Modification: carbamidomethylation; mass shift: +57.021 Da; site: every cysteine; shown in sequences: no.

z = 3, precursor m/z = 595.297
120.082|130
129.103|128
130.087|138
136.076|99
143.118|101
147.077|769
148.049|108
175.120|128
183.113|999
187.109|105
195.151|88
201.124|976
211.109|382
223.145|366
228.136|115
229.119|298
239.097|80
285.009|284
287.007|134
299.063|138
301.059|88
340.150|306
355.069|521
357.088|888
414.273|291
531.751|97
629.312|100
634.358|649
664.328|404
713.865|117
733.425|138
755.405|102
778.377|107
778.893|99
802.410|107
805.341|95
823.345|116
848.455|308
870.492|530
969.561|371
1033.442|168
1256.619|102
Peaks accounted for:
- 201.124: a2
- 634.358: y6
- 664.328: y13^2
- 211.109: b2-H2O
- 848.455: y8
- 340.150: b3-H2O
- 229.119: b2
- 414.273: y4
- 1033.442: b10-H2O
- 733.425: y7
- 130.087: y1-NH3
- 129.103: y1-H2O
- 713.865: y14^2
- 823.345: b8
- 228.136: VAG internal
- 1256.619: y12
- 136.076: Y immonium
- 805.341: b8-H2O
Match: EVEVAGDTIDVGYGPIK plus a sodium ion in place of a proton (+21.982 Da), site not determined - 90%
Precursor neutral mass: 1782.869 Da

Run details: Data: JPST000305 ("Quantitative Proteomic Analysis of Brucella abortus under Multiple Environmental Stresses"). Taxon: Brucella abortus. The sample: strain: 104-M; material: cells. Protease: trypsin. Recorded on Q Exactive.